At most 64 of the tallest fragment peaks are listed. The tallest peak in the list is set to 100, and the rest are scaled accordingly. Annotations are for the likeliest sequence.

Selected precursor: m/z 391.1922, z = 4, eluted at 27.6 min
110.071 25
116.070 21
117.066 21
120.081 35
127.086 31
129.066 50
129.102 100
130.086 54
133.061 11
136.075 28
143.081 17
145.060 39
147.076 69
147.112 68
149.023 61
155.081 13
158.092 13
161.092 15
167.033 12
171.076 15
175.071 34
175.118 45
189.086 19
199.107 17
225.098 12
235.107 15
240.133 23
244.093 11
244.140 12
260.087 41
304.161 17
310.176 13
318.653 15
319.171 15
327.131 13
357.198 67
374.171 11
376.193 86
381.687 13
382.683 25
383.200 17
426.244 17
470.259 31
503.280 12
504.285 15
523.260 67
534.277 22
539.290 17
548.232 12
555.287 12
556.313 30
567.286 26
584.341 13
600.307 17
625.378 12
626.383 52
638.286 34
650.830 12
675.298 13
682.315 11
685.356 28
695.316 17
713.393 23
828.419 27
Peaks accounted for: 147.112 = y1 +K, 470.259 = y4 +PPE, 713.393 = y6 +SR, 357.198 = y6^2+, 828.419 = y7 +D, 600.307 = y10^2+ +DQK, 650.830 = y11^2+ +T, 175.071 = b2 +SS, 129.102 = y1-H2O, 130.086 = y1-NH3, 534.277 = y9-NH3^2+, 244.093 = b3-H2O, 147.076 = a2
Top hit: SSSTDQKDSRPPEK
Confidence in the match: 0.99
Elemental formula: C62H104N20O27 | Explained intensity: 31% | Bond coverage: 7 of 13 | Source protein: Neurofilament heavy polypeptide (NEFH, A0A5F7ZGF5) | Species: Macaca mulatta | Measured neutral mass: 1560.740 Da | Residues the ladder does not order: D5-K7, S9-R10, P11-E13

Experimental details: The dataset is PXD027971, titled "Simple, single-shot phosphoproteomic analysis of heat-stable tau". Organisms in this study: Macaca mulatta and Rattus norvegicus. The peptides come from proteins digested with trypsin. Mass spectrometer used: Q Exactive.